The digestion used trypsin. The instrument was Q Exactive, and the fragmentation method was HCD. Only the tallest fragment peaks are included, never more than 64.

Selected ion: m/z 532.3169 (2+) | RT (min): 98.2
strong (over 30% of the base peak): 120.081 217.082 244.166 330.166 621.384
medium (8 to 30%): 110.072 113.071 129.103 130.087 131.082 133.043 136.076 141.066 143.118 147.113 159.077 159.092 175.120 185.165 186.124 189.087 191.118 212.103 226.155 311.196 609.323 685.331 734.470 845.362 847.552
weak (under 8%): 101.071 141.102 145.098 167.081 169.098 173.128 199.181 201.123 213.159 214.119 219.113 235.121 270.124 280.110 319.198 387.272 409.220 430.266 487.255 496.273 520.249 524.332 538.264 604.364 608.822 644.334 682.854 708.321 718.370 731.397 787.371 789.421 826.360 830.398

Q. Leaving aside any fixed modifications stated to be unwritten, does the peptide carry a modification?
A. No modifications to list.

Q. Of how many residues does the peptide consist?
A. A total of 9 residues.

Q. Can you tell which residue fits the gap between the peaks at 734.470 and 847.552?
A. The separation is 113.082, consistent with leucine or isoleucine (L/I) at residue mass 113.084.

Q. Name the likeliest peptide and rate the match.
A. SELIPHLVR - almost certain

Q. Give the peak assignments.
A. 175.120 y1, 387.272 y3, 524.332 y4, 621.384 y5, 311.196 y5++, 734.470 y6, 847.552 y7, 217.082 b2, 330.166 b3, 189.087 a2, 110.072 immonium H

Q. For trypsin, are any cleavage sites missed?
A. Count: 0.

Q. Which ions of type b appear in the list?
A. b2 and b3.